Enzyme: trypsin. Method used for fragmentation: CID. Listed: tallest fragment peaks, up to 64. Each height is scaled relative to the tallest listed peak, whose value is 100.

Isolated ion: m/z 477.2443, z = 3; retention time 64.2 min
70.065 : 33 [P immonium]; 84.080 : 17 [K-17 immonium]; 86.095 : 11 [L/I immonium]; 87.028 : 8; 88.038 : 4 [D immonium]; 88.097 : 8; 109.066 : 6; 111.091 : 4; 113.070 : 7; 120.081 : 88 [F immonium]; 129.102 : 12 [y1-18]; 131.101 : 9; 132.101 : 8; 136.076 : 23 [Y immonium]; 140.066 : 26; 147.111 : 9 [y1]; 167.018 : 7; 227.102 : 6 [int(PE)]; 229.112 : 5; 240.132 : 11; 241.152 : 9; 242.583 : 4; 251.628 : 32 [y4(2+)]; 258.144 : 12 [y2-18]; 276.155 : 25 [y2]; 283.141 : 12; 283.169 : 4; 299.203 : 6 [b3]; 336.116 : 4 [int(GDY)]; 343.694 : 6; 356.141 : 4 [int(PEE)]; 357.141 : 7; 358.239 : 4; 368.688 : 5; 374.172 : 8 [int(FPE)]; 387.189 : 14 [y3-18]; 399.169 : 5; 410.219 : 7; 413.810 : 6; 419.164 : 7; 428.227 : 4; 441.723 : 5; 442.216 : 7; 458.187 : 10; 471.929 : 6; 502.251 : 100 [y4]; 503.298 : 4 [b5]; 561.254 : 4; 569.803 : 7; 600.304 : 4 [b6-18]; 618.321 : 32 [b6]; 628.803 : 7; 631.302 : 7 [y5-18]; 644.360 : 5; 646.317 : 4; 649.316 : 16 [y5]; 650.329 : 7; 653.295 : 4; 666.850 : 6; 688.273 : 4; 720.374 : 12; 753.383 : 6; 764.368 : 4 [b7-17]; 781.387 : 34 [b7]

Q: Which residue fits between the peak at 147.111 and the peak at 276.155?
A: The peaks are 129.044 apart, matching glutamate (E) with residue mass 129.043.

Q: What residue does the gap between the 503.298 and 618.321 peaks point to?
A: The match is aspartate (D): gap 115.023, residue mass 115.027.

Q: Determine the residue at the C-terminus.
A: Lysine (K).

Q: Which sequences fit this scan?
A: KLGFGDYFPEEK, 0.90